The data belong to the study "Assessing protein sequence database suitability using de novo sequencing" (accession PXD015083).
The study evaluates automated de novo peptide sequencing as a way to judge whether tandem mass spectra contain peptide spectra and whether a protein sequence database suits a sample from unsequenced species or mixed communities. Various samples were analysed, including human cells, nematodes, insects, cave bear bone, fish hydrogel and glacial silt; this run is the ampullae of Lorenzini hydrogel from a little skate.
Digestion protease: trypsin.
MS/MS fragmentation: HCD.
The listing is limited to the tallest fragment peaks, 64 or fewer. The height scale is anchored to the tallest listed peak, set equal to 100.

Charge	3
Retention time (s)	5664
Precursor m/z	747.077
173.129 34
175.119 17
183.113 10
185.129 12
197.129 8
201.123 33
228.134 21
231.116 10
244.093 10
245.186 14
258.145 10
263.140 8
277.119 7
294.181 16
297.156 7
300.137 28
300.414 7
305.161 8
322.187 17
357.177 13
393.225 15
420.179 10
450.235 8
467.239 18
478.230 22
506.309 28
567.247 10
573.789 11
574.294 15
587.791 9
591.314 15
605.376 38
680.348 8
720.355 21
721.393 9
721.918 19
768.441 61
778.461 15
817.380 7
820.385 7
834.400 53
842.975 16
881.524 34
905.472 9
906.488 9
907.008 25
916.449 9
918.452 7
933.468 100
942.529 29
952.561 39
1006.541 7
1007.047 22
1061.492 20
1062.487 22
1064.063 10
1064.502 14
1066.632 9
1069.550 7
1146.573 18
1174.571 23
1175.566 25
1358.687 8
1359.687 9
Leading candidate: LNEAQEIPSGLLALYVLAFR plus a sodium ion in place of a proton (+21.982 Da), site not determined
Match confidence: highly likely
Protein match: Transcobalamin 1 (TCN1, A0A0B4UD87); Position in protein: 79-98
Fragment annotation: [(175.119, "y1"), (228.134, "b2"), (258.145, "int. SGL"), (305.161, "y2-NH3"), (322.187, "y2"), (357.177, "b3"), (393.225, "y3"), (506.309, "y4"), (605.376, "y5"), (768.441, "y6"), (820.385, "b7"), (881.524, "y7"), (952.561, "y8"), (1006.541, "y18²⁺"), (1061.492, "b10"), (1062.487, "b10 13C"), (1146.573, "a11"), (1174.571, "b11"), (1175.566, "b11 13C"), (1358.687, "b13"), (1359.687, "b13 13C")]